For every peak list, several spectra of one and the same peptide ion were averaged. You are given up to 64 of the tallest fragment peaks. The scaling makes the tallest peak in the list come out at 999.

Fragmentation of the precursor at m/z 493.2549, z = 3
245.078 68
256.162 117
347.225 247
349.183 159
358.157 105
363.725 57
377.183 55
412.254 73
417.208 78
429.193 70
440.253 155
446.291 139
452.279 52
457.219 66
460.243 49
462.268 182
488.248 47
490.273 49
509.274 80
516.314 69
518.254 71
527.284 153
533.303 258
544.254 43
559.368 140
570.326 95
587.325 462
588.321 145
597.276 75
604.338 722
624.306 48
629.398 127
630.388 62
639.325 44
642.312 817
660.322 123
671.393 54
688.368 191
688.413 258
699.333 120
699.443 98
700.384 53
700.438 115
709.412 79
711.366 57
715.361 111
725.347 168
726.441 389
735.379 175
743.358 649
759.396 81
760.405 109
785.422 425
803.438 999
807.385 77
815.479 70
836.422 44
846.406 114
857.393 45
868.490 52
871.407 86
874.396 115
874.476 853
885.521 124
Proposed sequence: SRPVSDTMAALMAK
Confidence: 0.99
Runners-up: -
Formula: C61H108N18O20S2
Monoisotopic mass: 1476.7429 Da
Backbone bonds with an ion: 8 of 13
Organism: Zea mays
Marked peaks:
m/z 349.18: y3
m/z 462.27: y4
m/z 533.30: y5
m/z 604.34: y6
m/z 735.38: y7
m/z 836.42: y8
m/z 440.25: b4
m/z 527.28: b5
m/z 642.31: b6
m/z 743.36: b7
m/z 874.40: b8
m/z 509.27: b5-18
m/z 624.31: b6-18
m/z 725.35: b7-18
m/z 429.19: b8-17^2+
m/z 412.25: a4
m/z 715.36: a7
m/z 846.41: a8
m/z 256.16: internal-AAL

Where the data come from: The sample was prepared from Zea mays. Fragmented by CID.